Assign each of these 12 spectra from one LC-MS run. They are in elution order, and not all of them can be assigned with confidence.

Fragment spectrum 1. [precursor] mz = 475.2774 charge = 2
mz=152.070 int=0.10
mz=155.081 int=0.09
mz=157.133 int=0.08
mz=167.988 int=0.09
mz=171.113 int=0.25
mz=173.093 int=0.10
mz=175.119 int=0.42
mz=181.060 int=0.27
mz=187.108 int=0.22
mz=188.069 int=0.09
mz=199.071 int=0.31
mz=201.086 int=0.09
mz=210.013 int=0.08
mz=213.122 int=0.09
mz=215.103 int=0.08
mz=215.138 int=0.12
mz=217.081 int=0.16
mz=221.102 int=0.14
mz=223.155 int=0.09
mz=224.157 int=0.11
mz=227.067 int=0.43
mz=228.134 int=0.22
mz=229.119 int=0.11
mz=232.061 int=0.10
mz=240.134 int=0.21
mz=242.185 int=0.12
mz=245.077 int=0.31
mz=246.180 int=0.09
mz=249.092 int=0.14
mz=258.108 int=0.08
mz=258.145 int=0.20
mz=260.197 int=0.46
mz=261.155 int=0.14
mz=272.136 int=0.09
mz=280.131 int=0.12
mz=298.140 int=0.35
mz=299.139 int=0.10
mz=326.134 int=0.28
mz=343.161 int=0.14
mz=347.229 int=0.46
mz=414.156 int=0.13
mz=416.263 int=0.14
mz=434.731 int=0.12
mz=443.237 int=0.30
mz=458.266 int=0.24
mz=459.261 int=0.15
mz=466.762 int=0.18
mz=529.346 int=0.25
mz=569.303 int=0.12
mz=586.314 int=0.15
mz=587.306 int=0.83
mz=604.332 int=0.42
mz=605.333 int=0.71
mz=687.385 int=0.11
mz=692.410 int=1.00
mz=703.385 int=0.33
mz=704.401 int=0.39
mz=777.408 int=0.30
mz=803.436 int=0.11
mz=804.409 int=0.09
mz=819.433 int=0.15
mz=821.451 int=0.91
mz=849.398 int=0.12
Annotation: y1 at 175.119; b2-H2O at 240.134; b2 at 258.145; y3 at 416.263; precursor-NH3++ at 466.762; y4 at 529.346; y5 at 692.410; y6-H2O at 803.436; y6 at 821.451
Interpretation: KEYIIQR
How sure: very strong, 98%
Modifications: none
Elemental formula: C43H72N12O12
Species: Aquifex aeolicus

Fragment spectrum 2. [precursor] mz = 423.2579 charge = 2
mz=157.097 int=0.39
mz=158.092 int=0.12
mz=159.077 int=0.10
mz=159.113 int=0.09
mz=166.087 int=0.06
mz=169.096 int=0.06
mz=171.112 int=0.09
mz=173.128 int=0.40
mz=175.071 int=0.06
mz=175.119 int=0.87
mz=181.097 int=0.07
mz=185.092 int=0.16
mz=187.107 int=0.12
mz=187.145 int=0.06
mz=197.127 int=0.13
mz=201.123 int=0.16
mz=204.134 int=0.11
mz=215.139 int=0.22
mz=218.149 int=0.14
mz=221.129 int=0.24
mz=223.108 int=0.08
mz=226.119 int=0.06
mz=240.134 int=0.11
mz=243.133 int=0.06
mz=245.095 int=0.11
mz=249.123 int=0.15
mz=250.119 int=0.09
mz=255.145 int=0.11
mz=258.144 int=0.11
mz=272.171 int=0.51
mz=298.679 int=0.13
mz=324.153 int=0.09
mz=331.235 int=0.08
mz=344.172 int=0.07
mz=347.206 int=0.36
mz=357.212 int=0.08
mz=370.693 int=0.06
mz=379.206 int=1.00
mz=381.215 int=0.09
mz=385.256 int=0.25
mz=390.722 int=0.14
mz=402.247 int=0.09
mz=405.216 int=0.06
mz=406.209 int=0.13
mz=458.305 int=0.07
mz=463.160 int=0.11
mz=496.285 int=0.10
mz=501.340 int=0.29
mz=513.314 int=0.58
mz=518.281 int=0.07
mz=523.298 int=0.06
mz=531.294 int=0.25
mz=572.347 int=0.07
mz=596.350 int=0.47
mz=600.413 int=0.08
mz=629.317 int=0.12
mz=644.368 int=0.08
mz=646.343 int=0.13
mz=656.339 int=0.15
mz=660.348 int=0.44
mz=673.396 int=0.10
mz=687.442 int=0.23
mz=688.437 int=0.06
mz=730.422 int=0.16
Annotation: b2 at 159.077; y2-NH3 at 201.123; y2 at 218.149; y3 at 331.235; y5 at 501.340; y6 at 600.413; y7 at 687.442
Interpretation: GTSVAVLAK
How sure: strong, 90%
Modifications: none
Elemental formula: C37H68N10O12
Species: Aquifex aeolicus

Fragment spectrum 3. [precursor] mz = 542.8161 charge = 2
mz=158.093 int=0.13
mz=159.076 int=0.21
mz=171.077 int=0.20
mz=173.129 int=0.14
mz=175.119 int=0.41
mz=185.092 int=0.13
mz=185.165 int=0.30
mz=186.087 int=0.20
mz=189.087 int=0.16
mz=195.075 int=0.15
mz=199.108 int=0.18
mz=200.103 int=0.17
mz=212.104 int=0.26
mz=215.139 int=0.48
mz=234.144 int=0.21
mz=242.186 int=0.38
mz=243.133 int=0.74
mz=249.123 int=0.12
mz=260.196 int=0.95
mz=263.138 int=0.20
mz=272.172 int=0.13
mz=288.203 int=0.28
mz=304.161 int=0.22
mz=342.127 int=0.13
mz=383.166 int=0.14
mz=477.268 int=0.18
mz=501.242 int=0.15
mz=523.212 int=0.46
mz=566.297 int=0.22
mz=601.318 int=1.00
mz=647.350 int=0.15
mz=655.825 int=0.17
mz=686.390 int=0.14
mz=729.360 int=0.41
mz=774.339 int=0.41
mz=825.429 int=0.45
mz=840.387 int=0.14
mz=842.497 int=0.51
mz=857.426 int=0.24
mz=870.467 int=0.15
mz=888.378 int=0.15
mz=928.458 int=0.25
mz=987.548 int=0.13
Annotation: a2 at 215.139; b4-NH3++ at 234.144; y2-H2O at 242.186; b2 at 243.133; y2 at 260.196; PED internal at 342.127; y8-H2O++ at 477.268; y5 at 601.318; b7 at 825.429; y7 at 842.497
Interpretation: IEIKPEDLK
How sure: strong, 90%
Modifications: none
Elemental formula: C49H85N11O16
Species: Aquifex aeolicus

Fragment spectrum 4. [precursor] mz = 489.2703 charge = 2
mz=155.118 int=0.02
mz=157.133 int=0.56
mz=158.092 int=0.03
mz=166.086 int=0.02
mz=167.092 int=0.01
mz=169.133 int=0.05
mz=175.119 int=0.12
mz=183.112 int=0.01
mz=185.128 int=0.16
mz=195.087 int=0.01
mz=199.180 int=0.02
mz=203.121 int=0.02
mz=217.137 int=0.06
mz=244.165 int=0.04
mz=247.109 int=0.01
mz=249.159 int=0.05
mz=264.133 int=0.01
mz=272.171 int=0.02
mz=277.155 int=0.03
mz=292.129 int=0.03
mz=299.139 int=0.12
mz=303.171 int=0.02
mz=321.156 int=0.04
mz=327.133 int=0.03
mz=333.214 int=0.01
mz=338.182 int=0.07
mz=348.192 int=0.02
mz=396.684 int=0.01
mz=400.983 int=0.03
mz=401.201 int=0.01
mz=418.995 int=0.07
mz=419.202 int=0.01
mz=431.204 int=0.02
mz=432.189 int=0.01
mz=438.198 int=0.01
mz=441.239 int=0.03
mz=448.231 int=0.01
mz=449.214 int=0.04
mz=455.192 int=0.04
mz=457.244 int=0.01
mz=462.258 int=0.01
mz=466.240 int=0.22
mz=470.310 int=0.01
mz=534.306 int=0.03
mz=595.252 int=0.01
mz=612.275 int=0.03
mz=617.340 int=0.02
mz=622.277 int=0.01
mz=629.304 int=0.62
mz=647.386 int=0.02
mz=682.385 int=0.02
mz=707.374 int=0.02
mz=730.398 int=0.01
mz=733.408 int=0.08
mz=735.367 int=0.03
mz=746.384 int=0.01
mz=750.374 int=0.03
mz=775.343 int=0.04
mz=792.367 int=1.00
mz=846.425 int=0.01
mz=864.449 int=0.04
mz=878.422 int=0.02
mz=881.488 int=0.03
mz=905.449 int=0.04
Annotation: a2 at 217.137; y3 at 333.214; y4 at 462.258; y7 at 733.408; y8-H2O at 846.425; y8 at 864.449
Interpretation: IMSALEVSK
How sure: strong, 90%
Modifications: none
Elemental formula: C42H76N10O14S
Species: Aquifex aeolicus
Probable second peptide in the scan: ALYYQYR/2 at m/z 488.75, with y1 at 175.119; b2 at 185.128; y2 at 338.182; b3 at 348.192; y3 at 466.240; y4 at 629.304; y5 at 792.367; y6 at 905.449

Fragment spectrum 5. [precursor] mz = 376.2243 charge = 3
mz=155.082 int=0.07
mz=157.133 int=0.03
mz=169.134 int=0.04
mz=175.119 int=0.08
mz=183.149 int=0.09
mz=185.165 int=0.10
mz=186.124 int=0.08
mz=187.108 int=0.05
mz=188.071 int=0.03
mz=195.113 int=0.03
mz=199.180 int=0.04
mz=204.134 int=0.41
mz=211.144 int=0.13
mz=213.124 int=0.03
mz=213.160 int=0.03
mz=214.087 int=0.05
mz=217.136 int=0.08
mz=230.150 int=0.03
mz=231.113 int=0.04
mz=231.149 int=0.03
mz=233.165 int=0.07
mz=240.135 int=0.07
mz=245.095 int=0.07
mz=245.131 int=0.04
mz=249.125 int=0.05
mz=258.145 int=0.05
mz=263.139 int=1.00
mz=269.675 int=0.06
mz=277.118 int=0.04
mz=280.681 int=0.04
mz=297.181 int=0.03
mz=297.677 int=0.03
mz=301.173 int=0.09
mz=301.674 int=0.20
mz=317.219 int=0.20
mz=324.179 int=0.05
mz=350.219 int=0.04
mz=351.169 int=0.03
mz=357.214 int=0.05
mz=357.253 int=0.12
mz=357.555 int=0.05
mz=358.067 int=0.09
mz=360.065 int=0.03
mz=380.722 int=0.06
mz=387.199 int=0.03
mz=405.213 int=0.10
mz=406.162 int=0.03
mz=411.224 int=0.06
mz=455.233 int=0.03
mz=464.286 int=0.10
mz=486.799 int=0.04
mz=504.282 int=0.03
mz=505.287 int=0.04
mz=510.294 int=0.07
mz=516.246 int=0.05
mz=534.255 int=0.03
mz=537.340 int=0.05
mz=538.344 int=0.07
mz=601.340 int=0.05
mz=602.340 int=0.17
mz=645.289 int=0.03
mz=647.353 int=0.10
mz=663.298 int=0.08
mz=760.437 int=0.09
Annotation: b2 at 155.082; y2-H2O at 230.150; y5++ at 324.179; y6++ at 380.722; y3 at 411.224; y8++ at 486.799; y4 at 510.294; y5 at 647.353; y6 at 760.437
Interpretation: GPVLLHVYTK
How sure: strong, 90%
Modifications: none
Elemental formula: C54H87N13O13
Species: Aquifex aeolicus
Probable second peptide in the scan: KEFEEFIGK/3 at m/z 376.20, with y2 at 204.134; b2 at 258.145; y3 at 317.219; b3 at 405.213; y4 at 464.286; b4 at 534.255; b5 at 663.298

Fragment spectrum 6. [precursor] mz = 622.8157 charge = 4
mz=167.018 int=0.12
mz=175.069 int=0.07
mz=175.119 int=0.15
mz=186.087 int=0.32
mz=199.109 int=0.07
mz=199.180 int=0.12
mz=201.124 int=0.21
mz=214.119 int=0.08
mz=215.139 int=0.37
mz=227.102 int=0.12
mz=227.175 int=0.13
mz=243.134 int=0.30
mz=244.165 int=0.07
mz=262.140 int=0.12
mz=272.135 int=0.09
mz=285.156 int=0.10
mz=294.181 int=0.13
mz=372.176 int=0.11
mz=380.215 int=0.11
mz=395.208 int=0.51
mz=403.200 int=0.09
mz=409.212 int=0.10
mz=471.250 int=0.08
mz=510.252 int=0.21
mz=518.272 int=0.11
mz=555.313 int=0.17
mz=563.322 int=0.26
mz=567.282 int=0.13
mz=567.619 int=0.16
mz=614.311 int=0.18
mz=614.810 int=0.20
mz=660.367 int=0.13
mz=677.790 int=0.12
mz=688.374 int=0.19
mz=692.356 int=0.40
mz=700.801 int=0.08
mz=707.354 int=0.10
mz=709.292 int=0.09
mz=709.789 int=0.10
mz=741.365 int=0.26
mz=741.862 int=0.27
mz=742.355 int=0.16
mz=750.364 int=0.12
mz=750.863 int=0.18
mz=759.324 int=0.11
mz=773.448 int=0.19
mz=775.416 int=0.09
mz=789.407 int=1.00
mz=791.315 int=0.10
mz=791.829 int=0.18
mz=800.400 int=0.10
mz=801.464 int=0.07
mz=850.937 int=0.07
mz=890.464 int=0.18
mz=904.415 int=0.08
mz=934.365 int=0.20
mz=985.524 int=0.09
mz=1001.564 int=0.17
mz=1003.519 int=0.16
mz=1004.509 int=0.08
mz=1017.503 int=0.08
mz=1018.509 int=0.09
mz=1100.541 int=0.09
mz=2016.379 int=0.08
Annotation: y1 at 175.119; b2 at 272.135; y7++ at 395.208; b10++ at 614.311; b10++ isotope at 614.810; y6 at 692.356; y19+++ at 707.354; b13-H2O++ at 741.365; b13-H2O++ isotope at 741.862; b13++ at 750.364; b13++ isotope at 750.863; y7 at 789.407; y8 at 890.464; y20-NH3++ at 1100.541
Interpretation: DRPKPVQQYDQGSVTPETTVSR
How sure: strong, 90%
Modifications: none
Elemental formula: C105H170N32O38
Species: Aquifex aeolicus

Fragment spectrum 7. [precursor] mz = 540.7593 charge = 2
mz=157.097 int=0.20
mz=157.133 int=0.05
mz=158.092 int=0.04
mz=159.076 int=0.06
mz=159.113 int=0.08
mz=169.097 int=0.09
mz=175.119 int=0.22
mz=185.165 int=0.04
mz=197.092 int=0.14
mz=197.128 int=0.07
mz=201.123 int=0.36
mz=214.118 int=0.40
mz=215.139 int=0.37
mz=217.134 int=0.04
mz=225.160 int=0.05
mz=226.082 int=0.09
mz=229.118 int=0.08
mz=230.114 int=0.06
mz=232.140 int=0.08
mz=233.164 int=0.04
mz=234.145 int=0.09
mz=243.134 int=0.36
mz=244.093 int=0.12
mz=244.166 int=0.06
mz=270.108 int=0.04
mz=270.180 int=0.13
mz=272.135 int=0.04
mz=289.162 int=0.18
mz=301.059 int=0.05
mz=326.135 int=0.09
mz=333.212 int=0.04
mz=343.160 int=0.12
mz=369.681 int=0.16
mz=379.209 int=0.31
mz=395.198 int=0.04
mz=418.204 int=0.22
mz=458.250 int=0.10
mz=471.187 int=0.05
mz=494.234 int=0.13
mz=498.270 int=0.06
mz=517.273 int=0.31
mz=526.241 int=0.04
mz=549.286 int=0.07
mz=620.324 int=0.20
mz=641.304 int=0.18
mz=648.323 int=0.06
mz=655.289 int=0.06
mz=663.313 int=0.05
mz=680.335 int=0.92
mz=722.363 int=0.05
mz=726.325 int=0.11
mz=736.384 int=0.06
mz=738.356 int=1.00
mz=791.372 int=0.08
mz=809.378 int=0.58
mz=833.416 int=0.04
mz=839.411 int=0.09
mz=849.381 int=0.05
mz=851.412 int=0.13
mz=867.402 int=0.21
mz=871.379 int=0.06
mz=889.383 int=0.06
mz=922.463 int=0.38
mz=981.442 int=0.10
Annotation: y1-NH3 at 158.092; y1 at 175.119; b2-NH3 at 197.092; b2 at 214.118; y2 at 232.140; b3-NH3 at 326.135; b3 at 343.160; y6++ at 369.681; y3 at 379.209; y4 at 494.234; y5 at 641.304; y6 at 738.356; b7 at 849.381; y7 at 867.402; y8 at 981.442
Interpretation: VNEPFDFGR
How sure: very strong, 99%
Modifications: none
Elemental formula: C49H69N13O15
Species: Aquifex aeolicus
Probable second peptide in the scan: GVLEYVENR/2 at m/z 539.78, with b2 at 157.097; b3 at 270.180; y2 at 289.162; y3 at 418.204; y4 at 517.273; y5 at 680.335; y6 at 809.378; y7 at 922.463

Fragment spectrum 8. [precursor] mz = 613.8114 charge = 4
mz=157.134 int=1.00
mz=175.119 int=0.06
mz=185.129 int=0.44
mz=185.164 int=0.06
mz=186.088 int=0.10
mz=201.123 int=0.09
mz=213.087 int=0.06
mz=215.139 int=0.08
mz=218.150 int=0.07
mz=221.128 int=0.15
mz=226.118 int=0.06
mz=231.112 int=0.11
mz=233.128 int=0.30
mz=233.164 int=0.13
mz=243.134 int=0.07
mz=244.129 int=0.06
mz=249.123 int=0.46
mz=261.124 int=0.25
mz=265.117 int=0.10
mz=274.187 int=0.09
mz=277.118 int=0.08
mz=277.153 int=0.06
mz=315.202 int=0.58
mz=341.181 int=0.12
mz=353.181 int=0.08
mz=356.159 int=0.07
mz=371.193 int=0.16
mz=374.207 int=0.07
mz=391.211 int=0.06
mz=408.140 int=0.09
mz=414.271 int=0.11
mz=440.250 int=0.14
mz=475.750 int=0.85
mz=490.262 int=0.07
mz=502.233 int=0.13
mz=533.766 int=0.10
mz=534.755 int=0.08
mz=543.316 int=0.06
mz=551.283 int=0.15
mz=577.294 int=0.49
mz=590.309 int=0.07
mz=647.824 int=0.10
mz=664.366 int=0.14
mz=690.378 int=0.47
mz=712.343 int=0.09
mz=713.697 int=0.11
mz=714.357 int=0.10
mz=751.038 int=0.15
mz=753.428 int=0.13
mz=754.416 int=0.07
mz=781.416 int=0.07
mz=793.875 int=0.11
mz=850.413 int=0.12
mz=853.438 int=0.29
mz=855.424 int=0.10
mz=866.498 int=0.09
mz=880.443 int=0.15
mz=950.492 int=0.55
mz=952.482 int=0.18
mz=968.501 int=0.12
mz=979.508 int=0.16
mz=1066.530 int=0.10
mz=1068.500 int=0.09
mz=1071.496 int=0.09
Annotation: a2 at 157.134; b2 at 185.129; y2-NH3 at 201.123; y2 at 218.150; y3 at 315.202; PDK internal at 341.181; y7++ at 391.211; YED internal at 408.140; y4 at 414.271; PDKV internal at 440.250; y10++ at 533.766; y5 at 543.316; y11++ at 590.309; y12++ at 647.824; y13++ at 712.343; y19+++ at 713.697; y7 at 781.416; y14++ at 793.875; y15++ at 850.413; b8 at 866.498; y9 at 952.482; y10 at 1066.530
Interpretation: AIEPDKVIYEDLNGNTHEVPAK
How sure: very strong, 99%
Modifications: none
Elemental formula: C108H170N28O37
Species: Aquifex aeolicus

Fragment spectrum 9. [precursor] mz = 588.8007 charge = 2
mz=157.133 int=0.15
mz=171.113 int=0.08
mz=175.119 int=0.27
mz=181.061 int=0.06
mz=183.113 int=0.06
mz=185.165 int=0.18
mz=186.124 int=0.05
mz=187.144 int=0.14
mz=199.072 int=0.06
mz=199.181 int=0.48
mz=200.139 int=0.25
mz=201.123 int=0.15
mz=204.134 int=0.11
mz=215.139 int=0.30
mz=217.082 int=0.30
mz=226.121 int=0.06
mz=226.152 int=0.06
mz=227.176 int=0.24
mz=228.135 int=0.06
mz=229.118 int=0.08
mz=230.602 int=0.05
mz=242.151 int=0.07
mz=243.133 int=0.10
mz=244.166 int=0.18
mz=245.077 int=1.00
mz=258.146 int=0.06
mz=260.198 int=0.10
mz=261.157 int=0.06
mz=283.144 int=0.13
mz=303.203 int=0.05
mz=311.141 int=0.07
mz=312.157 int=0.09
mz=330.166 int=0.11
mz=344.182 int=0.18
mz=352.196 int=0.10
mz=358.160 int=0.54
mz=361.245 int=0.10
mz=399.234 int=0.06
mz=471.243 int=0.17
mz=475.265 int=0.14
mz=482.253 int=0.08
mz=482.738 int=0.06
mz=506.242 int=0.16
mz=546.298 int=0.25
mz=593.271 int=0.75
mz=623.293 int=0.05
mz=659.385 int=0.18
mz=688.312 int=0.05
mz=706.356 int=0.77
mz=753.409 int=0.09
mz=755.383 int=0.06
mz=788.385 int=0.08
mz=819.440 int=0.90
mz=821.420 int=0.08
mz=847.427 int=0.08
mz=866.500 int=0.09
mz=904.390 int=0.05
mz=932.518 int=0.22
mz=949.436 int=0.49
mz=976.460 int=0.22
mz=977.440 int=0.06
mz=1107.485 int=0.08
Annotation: y1 at 175.119; IS-H2O internal at 183.113; IL-CO internal at 199.181; IS internal at 201.123; a2 at 217.082; IL internal at 227.176; b2 at 245.077; a3 at 330.166; b3 at 358.160; b4 at 471.243; y4 at 506.242; y5 at 593.271; y6 at 706.356; y7 at 819.440; y8 at 932.518
Interpretation: DEILISAMER
How sure: very strong, 99%
Modifications: none
Elemental formula: C49H85N13O18S
Species: Aquifex aeolicus
Probable second peptide in the scan: EIRPYEMGMLASVNR/3 at m/z 589.30, with b2 at 243.133; b3 at 399.234; y4 at 475.265; y5 at 546.298; y6 at 659.385; b8 at 976.460

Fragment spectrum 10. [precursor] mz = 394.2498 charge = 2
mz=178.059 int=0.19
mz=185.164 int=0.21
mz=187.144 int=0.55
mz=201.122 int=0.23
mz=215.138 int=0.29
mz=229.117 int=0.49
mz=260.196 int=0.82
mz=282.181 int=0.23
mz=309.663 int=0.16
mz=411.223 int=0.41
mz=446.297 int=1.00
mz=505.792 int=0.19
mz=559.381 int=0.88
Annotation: a2 at 201.122; b2 at 229.117; y2 at 260.196; y5 at 559.381
Interpretation: EVSVLLK
How sure: moderate, 70%

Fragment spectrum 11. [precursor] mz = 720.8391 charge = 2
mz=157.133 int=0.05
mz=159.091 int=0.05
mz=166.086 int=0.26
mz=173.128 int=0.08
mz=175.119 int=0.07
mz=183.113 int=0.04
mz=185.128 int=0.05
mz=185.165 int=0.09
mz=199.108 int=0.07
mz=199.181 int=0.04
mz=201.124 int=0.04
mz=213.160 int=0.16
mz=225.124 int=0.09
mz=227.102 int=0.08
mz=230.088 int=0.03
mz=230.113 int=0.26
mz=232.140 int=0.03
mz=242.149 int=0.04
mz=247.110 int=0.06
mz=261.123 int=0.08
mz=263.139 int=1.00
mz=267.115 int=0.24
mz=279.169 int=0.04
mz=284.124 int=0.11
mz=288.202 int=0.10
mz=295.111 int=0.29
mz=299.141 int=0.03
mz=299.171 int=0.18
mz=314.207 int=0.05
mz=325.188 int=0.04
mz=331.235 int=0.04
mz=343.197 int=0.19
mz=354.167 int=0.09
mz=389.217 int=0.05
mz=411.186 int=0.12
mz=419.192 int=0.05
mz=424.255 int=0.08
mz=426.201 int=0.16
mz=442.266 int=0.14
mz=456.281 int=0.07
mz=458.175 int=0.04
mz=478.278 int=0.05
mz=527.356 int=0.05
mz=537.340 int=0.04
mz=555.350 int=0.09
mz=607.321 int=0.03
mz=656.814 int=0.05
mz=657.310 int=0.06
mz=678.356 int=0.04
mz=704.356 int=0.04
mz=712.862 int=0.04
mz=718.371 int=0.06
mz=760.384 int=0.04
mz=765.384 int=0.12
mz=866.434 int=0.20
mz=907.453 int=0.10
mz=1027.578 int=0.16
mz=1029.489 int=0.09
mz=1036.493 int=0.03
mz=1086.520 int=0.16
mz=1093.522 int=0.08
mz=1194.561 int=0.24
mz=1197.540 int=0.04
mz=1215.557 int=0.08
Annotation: y1 at 175.119; b2-CH4SO at 183.113; b2 at 247.110; y2 at 288.202; y6 at 760.384; y7 at 907.453; y8 at 1036.493; y9 at 1093.522; y10 at 1194.561
Interpretation: VM[Oxidation]TGEFDLEDLR
How sure: strong, 90%
Modifications: oxidation on M2
Elemental formula: C61H97N15O23S
Species: Aquifex aeolicus

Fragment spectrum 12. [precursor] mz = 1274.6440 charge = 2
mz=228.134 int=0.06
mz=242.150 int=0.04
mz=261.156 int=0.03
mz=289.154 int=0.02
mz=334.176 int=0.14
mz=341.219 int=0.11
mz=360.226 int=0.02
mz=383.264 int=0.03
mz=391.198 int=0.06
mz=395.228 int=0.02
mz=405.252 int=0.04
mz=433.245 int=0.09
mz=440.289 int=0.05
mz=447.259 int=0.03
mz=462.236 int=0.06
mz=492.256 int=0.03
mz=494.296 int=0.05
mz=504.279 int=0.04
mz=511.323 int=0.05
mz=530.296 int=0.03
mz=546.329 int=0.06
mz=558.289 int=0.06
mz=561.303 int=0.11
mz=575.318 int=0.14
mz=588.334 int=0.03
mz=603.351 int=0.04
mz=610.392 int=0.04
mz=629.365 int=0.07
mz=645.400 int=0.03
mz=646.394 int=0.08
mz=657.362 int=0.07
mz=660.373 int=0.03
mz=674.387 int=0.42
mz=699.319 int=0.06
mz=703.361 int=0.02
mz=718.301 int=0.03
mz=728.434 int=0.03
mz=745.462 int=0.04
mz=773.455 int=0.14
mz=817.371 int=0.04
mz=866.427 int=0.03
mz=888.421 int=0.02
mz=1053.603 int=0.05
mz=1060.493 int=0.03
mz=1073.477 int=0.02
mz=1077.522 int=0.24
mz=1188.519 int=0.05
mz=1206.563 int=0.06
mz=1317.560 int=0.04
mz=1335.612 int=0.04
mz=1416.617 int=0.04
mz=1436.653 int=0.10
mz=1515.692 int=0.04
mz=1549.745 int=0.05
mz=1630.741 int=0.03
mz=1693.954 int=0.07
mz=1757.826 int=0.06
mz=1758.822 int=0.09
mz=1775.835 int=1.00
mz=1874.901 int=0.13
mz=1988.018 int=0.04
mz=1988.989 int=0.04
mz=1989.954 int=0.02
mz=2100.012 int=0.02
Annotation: VQ internal at 228.134; QL internal at 242.150; y2 at 261.156; b3 at 334.176; VQL internal at 341.219; y3 at 360.226; YVQ internal at 391.198; a4 at 405.252; b4 at 433.245; VQLV internal at 440.289; AYVQ internal at 462.236; YVQL internal at 504.279; b5 at 561.303; y5 at 588.334; a6 at 646.394; b6-NH3 at 657.362; b6 at 674.387; PEITEE internal at 699.319; y6 at 703.361; PNYDEV internal at 718.301; a7 at 745.462; b7 at 773.455; y7 at 866.427; y15++ at 888.421; y9-NH3 at 1060.493; y9 at 1077.522; y10 at 1206.563; y11 at 1335.612; y12 at 1436.653; y13 at 1549.745; y15-H2O at 1757.826; y15-NH3 at 1758.822; y15 at 1775.835; y16 at 1874.901
Interpretation: VAYVQLVPEITEEPNYDEVVNK
How sure: very strong, 99%
Modifications: none
Elemental formula: C115H178N26O39
Species: Aquifex aeolicus

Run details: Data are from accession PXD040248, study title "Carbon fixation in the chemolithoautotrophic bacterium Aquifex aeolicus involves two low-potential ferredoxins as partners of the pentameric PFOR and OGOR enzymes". Organism: Aquifex aeolicus. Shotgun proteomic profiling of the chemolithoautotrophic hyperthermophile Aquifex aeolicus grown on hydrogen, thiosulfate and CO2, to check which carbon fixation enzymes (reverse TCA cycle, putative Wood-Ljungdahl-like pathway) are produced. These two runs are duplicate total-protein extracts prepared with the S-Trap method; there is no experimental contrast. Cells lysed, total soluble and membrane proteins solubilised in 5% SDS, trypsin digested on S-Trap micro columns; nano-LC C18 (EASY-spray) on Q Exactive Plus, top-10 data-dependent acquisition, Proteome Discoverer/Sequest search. The digest was prepared with trypsin. The spectra were recorded with HCD fragmentation.